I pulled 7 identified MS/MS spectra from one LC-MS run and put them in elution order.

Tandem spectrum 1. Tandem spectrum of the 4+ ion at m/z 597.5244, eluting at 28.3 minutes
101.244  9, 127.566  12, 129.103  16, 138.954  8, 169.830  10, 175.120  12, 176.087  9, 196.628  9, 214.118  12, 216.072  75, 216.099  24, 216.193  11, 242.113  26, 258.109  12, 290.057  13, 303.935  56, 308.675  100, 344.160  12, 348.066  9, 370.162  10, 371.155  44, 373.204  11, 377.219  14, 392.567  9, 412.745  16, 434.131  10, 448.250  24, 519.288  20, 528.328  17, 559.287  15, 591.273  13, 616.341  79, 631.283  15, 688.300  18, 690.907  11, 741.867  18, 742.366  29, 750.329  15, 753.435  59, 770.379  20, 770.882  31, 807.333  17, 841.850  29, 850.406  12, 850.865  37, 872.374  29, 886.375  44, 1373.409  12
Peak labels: y1+ = 175.120 | y3+ = 377.219 | y4+ = 448.250 | y5+ = 519.288 | y6+ = 616.341 | y6++ = 308.675 | y15++ = 741.867 | y16++ = 770.379 | y17++ = 850.406 | b7+ = 631.283 | b8+ = 688.300 | b17++ = 807.333 | b18++ = 850.865 | b19++ = 886.375 | b3-NH3++ = 127.566 | b18-H2O++ = 841.850 | int(DSAP) = 371.155 | y15++ 13C = 742.366 | y16++ 13C = 770.882
Candidate peptides: {"RGGDTGSGC(cam)GPGRPEGDSAPAATTR": "probable"}

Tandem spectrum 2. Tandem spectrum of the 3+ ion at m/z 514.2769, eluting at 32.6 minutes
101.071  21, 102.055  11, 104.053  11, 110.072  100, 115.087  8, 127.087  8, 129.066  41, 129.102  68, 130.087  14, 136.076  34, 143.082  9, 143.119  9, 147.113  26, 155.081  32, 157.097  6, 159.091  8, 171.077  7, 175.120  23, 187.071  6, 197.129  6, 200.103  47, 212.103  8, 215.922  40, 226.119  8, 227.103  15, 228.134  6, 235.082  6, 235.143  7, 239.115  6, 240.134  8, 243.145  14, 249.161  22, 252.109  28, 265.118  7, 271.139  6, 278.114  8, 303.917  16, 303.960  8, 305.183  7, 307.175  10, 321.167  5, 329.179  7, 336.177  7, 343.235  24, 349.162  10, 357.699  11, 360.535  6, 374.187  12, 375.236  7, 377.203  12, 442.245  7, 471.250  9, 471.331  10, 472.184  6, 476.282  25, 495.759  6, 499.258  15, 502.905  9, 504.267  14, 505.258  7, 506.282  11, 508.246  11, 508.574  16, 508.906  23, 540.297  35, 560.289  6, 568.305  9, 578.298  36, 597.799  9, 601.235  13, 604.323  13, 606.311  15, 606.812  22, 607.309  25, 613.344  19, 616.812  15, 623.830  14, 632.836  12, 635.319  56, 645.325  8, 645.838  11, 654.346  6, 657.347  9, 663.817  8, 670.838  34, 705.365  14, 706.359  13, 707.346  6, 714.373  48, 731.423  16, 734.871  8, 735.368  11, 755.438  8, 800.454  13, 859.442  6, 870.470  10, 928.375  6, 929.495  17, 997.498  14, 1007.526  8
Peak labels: y1+ = 147.113 | y3+ = 305.183 | y4+ = 442.245 | y7+ = 755.438 | y8+ = 870.470 | y9+ = 1007.526 | y9++ = 504.267 | y10++ = 568.305 | y11++ = 632.836 | y12++ = 714.373 | b5++ = 336.177 | y1-H2O+ = 129.102 | y1-NH3+ = 130.087 | y9-NH3++ = 495.759 | y11-H2O++ = 623.830 | y12-H2O++ = 705.365 | a2+ = 249.161 | Imm-E = 102.055 | Imm-H = 110.072 | Imm-Y = 136.076
Candidate peptides: {"IYEKHDSLLHGTK": "confident"}

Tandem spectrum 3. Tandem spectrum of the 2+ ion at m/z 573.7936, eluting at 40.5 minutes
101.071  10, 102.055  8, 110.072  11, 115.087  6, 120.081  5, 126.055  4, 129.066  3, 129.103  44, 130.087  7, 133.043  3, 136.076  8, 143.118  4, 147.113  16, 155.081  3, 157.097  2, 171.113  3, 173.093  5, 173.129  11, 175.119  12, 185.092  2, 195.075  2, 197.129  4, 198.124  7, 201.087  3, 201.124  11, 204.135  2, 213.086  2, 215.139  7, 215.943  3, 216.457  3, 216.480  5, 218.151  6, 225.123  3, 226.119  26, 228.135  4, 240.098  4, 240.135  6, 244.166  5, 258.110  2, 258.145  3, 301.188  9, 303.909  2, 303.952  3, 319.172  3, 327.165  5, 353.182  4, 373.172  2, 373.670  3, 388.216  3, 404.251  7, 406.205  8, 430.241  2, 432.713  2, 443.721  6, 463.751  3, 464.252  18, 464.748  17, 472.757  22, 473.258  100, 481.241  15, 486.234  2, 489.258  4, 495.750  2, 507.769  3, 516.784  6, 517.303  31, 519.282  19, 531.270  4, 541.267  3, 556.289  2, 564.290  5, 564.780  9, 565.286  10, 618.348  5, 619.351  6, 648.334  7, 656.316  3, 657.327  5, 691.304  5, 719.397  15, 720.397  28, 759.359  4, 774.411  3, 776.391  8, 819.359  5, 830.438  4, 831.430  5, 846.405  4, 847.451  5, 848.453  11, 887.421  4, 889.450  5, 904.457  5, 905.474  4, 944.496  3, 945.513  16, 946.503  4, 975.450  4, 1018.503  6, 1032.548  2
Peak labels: y1+ = 147.113 | y2+ = 204.135 | y3+ = 301.188 | y4+ = 388.216 | y7+ = 774.411 | y8+ = 889.450 | b2+ = 258.145 | b3+ = 373.172 | b7+ = 846.405 | y1-H2O+ = 129.103 | y1-NH3+ = 130.087 | b2-H2O+ = 240.135 | precursor-NH3++ = 565.286 | Imm-E = 102.055 | Imm-C(cam) = 133.043
Candidate peptides: {"KEDLC(cam)ISPGK": "probable"}
Further peaks fit a co-eluting peptide: EIQQELSSGR, charge 2, m/z 573.79; its peaks: y1+ = 175.119 | y3+ = 319.172 | y4+ = 406.205 | y6+ = 648.334 | y7+ = 776.391

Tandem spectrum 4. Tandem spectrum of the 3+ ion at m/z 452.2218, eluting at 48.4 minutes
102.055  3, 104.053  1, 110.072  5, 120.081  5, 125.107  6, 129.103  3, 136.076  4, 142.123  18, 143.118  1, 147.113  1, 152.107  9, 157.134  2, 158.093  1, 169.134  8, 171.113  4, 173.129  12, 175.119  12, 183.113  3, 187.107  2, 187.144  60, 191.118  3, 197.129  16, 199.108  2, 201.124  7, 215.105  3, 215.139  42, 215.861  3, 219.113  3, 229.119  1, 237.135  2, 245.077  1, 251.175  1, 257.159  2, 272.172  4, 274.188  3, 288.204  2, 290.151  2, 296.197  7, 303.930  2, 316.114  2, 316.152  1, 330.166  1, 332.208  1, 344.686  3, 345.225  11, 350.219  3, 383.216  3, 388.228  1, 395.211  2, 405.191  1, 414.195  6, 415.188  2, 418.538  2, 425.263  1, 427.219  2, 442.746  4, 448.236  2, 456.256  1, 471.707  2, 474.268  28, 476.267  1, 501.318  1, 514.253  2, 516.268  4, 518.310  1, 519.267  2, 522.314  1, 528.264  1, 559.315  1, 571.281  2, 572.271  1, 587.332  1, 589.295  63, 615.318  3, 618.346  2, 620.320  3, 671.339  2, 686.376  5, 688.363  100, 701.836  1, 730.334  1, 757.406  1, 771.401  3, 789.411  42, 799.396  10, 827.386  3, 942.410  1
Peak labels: y1+ = 175.119 | y3+ = 383.216 | y4+ = 514.253 | y6+ = 730.334 | y7+ = 827.386 | y7++ = 414.195 | y8+ = 942.410 | y8++ = 471.707 | y11+++ = 418.538 | b2+ = 199.108 | b5+ = 528.264 | y1-NH3+ = 158.093 | y7-H2O++ = 405.191 | a2+ = 171.113 | Imm-M = 104.053 | Imm-H = 110.072
Candidate peptides: {"TPTLDPDTMHAR": "probable"}
Further peaks fit a co-eluting peptide: HVLPASETAC(cam)LR, charge 3, m/z 451.90; its peaks: b2+ = 237.135 | y2+ = 288.204 | b3+ = 350.219 | y3+ = 448.236 | b5+ = 518.310 | y5+ = 620.320

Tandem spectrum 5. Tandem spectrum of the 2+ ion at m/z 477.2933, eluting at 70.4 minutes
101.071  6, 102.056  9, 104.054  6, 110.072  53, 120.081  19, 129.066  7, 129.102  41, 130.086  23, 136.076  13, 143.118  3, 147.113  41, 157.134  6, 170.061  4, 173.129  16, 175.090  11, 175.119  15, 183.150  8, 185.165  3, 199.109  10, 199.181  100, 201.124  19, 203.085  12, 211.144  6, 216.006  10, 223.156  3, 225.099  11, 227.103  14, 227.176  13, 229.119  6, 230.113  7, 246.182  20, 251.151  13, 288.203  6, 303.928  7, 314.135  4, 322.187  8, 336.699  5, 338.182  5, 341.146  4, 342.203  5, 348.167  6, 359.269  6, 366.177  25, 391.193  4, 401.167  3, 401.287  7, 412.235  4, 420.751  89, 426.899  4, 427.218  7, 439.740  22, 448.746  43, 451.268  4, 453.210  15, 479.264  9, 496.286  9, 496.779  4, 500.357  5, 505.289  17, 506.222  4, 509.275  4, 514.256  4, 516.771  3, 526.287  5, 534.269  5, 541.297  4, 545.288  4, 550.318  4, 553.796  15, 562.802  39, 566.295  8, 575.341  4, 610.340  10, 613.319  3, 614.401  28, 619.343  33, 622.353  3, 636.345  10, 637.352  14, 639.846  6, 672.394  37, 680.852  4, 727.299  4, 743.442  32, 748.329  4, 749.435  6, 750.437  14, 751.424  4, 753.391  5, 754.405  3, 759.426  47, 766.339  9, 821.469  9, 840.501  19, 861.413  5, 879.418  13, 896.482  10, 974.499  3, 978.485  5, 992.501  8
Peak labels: y1+ = 175.119 | y2+ = 288.203 | y3+ = 401.287 | y4+ = 500.357 | y5+ = 614.401 | y6+ = 743.442 | y7+ = 840.501 | y7++ = 420.751 | b2+ = 211.144 | y7-NH3++ = 412.235 | a2+ = 183.150 | Imm-E = 102.056
Candidate peptides: {"LPENVLLR": "confident"}

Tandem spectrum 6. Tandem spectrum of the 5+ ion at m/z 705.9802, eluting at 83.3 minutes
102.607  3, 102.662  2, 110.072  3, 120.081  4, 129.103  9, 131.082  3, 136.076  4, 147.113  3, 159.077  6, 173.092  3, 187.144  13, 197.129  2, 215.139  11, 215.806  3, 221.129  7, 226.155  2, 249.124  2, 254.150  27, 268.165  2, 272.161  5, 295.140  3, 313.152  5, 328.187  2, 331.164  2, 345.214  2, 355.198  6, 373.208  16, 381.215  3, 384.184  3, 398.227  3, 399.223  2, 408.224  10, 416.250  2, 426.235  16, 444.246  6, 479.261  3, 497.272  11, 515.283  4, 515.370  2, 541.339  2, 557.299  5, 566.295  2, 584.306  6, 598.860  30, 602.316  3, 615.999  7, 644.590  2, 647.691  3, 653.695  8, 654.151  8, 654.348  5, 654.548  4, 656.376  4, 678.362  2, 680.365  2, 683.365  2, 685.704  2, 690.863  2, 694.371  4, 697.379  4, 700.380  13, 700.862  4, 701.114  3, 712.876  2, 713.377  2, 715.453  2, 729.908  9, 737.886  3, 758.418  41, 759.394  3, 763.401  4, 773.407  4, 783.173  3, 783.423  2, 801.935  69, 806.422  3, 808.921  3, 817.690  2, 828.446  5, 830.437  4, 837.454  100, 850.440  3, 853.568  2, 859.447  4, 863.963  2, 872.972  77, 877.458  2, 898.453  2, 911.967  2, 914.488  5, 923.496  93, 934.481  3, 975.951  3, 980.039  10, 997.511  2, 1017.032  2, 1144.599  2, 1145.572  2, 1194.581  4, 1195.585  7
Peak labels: y1+ = 147.113 | y8+ = 923.496 | y12++ = 690.863 | y13++ = 759.394 | y15++ = 830.437 | y16++ = 911.967 | y18++ = 1017.032 | y18+++ = 678.362 | y21++ = 1144.599 | y21+++ = 763.401 | y31^5 = 683.365 | b8+ = 898.453 | b9+ = 997.511 | y1-H2O+ = 129.103 | y5-H2O+ = 515.283 | Imm-H = 110.072 | Imm-F = 120.081 | Imm-Y = 136.076
Candidate peptides: {"IFHVTDNAVIKPGTPLYAAHFRPGQYVDVTAK": "probable"}

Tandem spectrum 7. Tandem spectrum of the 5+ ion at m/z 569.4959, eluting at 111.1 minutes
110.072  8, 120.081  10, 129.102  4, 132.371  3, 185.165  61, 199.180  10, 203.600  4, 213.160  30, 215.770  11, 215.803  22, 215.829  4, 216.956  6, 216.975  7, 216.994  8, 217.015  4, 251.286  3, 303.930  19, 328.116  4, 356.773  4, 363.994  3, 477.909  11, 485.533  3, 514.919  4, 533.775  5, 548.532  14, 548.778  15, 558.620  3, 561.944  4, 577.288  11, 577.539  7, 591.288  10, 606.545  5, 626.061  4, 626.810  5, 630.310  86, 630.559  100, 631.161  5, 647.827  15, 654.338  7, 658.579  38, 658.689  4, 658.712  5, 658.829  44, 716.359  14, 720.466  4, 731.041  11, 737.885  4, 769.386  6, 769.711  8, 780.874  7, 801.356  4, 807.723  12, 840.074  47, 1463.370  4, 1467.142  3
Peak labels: y9++ = 533.775 | y10++ = 591.288 | y11++ = 647.827 | y12++ = 716.359 | y12+++ = 477.909 | y13++ = 780.874 | y14+++ = 558.620 | y18+++ = 731.041 | y19+++ = 769.386 | y20+++ = 807.723 | y21+++ = 840.074 | b2+ = 213.160 | a2+ = 185.165 | int(PDD) = 328.116 | Imm-H = 110.072 | Imm-F = 120.081
Candidate peptides: {"VILPDDVRDFIEHLDRPPGSSYFR": "probable"}

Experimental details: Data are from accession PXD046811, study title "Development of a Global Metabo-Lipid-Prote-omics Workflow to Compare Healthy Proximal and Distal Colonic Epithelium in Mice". Species of origin: Mus musculus. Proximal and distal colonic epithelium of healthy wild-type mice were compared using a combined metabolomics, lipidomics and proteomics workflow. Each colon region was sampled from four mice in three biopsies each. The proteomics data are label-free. Sample conditions: genotype: wild type; health: healthy. The protease here was trypsin. Instrument and fragmentation method: Q Exactive HF-X, HCD.